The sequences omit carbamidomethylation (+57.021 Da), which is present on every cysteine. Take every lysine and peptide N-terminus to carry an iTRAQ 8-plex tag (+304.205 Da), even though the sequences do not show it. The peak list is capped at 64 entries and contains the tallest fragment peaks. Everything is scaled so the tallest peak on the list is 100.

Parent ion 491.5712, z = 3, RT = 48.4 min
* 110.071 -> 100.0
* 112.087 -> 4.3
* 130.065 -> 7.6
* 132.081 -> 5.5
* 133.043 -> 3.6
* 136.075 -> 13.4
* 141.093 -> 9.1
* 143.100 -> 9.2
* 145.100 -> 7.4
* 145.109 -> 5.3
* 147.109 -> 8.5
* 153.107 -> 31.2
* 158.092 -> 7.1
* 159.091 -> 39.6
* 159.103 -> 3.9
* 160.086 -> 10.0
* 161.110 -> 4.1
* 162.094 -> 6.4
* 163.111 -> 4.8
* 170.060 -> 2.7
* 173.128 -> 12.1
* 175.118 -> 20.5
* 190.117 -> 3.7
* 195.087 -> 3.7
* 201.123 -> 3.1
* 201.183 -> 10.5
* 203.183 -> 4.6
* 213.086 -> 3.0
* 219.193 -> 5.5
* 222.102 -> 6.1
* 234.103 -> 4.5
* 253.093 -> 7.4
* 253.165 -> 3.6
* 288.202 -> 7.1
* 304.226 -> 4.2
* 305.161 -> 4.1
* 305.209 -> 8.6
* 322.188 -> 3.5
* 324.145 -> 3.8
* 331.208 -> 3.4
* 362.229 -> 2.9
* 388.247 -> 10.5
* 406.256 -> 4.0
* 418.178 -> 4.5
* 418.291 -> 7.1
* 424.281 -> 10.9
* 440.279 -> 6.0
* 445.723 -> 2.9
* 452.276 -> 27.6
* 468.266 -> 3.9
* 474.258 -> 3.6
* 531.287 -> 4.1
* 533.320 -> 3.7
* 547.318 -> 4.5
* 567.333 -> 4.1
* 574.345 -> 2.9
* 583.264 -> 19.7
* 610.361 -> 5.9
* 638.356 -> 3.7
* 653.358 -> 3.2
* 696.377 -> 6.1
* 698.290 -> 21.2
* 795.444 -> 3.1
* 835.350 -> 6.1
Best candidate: FWHDTCFR, 0.99
Formula: C61[13C]7H93N18[15N]O16S
Error: -3.8 ppm
Matched intensity: 51%
Bonds covered: 6 of 7
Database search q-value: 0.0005
Protein: Four and a half LIM domains protein 1 (FHL1, Q13642)
Location: 60-67
Protein's organism: Homo sapiens
Observed mass: 1471.692 Da
Order taken from the database: T5-C6
Fragment matches: 110.071 [imm(H)] | 112.087 [imm(R-17)] | 133.043 [imm(C(cam))] | 158.092 [y1-17] | 159.091 [imm(W)] | 175.118 [y1] | 253.093 [internal HD] | 305.161 [y2-17] | 322.188 [y2] | 324.145 [internal WH] | 418.178 [y6(2+)] | 424.281 [a1] | 445.723 [b4(2+)] | 452.276 [b1] | 583.264 [y4] | 610.361 [a2] | 638.356 [b2] | 698.290 [y5] | 835.350 [y6]

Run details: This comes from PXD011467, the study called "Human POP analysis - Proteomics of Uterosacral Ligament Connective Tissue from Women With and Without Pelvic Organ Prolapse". Sample origin: Homo sapiens. The proteins underwent trypsin digestion. The data come from Q Exactive.